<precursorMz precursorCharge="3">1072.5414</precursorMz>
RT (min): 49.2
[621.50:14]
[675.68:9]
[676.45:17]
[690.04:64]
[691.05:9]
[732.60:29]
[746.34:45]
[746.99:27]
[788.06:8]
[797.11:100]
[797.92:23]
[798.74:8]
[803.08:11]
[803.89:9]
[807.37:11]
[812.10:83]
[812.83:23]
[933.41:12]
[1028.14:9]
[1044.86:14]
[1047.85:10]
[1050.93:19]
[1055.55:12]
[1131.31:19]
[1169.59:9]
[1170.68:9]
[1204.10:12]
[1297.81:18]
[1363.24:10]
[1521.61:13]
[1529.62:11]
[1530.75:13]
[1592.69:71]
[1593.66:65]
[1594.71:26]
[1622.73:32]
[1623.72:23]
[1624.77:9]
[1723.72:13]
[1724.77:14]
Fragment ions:
b10^2	621.50
b11^2	690.04
b12^2	746.34
y13-18^2	788.06
y13^2	797.11
b13-18^2	803.08
y6	807.37
b13^2	812.10
b6	933.41
y18^2	1044.86
b19^2	1131.31
y9	1169.59
b22^2	1297.81
b23^2	1363.24
y13	1592.69
y13+i	1593.66
b13	1622.73
b13+i	1623.72
y14	1723.72
y14+i	1724.77
Plausible peptides:
  [+229.1629]-SNQLFNGHGGHIMPPTQSQFGEMGGK[+229.1629] isolated at M+1	fairly high
Modifications: a TMT 6/10/11-plex tag on the N-terminus and a TMT 6/10/11-plex tag on K26
Molecular formula: C134[13C]8H218N38[15N]2O41S2
Matched intensity: 68%
Bonds covered: 11 of 25
Observed mass: 3214.602 Da (M+1 peak)

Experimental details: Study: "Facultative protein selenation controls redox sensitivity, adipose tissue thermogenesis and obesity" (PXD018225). Sample origin: Mus musculus. The proteins had been digested by trypsin. MS instrument: LTQ Orbitrap Velos | fragmentation: CID. MS2 resolution: low (0.5 m/z tolerance).